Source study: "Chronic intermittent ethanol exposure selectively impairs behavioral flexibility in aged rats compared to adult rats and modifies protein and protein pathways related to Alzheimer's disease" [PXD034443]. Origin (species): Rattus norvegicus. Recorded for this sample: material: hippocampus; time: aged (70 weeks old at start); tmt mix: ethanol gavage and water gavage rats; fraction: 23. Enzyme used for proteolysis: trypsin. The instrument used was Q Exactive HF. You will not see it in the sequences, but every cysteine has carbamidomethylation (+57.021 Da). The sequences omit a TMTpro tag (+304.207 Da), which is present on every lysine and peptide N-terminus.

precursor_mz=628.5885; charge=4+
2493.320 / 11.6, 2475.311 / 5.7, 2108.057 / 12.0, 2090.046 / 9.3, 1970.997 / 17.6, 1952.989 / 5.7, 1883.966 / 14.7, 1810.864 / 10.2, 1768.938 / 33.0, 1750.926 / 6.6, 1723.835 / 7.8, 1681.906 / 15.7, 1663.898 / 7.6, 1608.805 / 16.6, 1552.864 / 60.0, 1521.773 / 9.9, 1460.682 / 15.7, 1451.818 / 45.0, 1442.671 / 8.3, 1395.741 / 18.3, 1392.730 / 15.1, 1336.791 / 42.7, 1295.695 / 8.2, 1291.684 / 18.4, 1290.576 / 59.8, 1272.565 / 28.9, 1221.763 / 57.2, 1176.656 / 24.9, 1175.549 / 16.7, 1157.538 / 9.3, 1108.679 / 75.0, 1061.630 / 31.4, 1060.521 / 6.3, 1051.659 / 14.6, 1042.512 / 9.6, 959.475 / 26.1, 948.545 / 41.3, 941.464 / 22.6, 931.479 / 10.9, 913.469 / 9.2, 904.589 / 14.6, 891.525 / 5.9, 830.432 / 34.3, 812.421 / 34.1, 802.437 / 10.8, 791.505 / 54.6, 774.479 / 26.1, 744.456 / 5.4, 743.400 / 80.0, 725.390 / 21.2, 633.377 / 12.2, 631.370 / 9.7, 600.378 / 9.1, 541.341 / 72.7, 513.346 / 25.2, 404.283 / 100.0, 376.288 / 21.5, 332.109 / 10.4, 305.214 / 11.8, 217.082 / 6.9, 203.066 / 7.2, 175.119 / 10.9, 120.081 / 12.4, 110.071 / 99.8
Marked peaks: 404.283: b1 | 110.071: imm(H) | 743.400: b4 | 1108.679: y7 | 541.341: b2 | 1552.864: y11 | 1290.576: b9 | 1221.763: y8 | 791.505: y4 | 1451.818: y10 | 1336.791: y9 | 830.432: b5 | 812.421: b5-H2O | 1768.938: y13 | 1272.565: b9-H2O | 774.479: y4-NH3 | 959.475: b6 | 513.346: a2 | 941.464: b6-H2O | 376.288: a1 | 725.390: b4-H2O | 1970.997: y15 | 1175.549: b8 | 1681.906: y12 | 1460.682: b11 | 1883.966: y14 | 904.589: y5 | 1051.659: y6 | 120.081: imm(F) | 2108.057: y16 | 305.214: cleaved tag | 175.119: y1 | 931.479: a6 | 802.437: a5 | 332.109: internal DSE | 1042.512: b7-H2O | 1157.538: b8-H2O | 2090.046: y16-H2O | 600.378: a3 | 1442.671: b11-H2O | 1663.898: y12-H2O | 203.066: internal SD | 217.082: internal SE | 1750.926: y13-H2O | 1060.521: b7 | 1952.989: y15-H2O
Best match: VHSDSETDDIGFIPSKR
Confidence in the match: 99%
Other candidates: none
Chemical formula: C97[13C]14H177N25[15N]4O36
Calculated monoisotopic mass: 2510.3262 Da
Mass error: -0.5 ppm
Explained intensity: 83%
Bond coverage: 14 of 16
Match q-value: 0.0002
Order taken from the database: P14-K16